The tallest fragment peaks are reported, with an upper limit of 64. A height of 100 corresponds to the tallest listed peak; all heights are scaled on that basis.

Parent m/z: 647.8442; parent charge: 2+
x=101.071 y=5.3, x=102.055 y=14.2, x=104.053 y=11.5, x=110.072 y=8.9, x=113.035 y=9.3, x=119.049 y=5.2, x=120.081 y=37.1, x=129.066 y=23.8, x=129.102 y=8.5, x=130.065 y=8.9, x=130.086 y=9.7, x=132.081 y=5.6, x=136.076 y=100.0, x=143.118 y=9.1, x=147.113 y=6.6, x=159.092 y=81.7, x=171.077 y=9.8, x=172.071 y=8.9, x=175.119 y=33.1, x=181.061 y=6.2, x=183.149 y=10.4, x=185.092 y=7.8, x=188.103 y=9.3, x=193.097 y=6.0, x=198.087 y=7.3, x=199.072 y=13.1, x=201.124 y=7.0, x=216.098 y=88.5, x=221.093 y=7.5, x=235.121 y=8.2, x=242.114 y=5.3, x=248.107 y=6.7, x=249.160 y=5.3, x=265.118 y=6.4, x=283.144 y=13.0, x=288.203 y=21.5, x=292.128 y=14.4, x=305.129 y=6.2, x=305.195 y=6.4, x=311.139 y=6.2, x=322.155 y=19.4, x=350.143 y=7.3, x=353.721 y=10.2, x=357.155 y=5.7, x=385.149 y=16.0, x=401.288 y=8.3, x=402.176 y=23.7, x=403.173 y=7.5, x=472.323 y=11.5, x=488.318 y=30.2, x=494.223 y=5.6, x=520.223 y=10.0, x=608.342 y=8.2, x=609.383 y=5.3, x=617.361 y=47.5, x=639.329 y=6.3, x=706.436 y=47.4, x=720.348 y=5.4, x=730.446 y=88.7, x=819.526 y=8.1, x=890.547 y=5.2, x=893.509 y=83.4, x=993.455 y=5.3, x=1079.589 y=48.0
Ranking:
1. TNWYLESLLR: firm, 99%
PTMs: none; Monoisotopic mass: 1293.6717 Da; Error: +1.6 ppm; Intensity explained: 62%; Bond coverage: 8 of 9; Protein match: Nck-associated protein 1-like (NCKAP1L, P55160); Position in protein: 790-799; Taxon: Homo sapiens; Neutral mass: 1293.674 Da
Peak annotations:
* 136.076 = imm. Y
* 730.446 = y6
* 216.098 = b2
* 893.509 = y7
* 159.092 = imm. W
* 1079.589 = y8
* 617.361 = y5
* 175.119 = y1
* 488.318 = y4
* 402.176 = b3
* 288.203 = y2
* 385.149 = b3-NH3
* 102.055 = imm. E
* 199.072 = b2-NH3
* 188.103 = a2
* 401.288 = y3
* 198.087 = b2-H2O
* 201.124 = int. SL
* 639.329 = precursor-NH3++

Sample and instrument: Sample: Homo sapiens. Ion dissociation was performed by HCD.